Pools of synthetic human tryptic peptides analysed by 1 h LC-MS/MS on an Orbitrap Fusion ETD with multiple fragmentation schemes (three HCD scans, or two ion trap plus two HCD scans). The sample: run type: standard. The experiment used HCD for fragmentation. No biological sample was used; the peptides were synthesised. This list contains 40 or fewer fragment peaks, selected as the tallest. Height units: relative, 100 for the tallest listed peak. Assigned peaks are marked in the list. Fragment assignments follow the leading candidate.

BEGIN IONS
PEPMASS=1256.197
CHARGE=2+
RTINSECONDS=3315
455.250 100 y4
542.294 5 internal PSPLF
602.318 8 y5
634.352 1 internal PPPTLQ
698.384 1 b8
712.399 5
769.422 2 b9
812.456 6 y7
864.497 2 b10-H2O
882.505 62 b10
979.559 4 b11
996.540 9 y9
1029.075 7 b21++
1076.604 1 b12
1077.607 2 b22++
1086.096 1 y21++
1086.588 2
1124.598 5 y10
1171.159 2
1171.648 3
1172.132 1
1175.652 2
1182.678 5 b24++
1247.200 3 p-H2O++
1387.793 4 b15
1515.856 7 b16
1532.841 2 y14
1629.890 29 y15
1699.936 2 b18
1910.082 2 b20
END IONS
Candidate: AVGIGKGDALPPPTLQPSPLFPPLE (0.99)
Share of listed intensity explained: 95%
Observed mass: 2510.379 Da
Residues the ladder does not order: A1-I4, G5-D8, P13-L15, P17-S18, P19-L20, P23-L24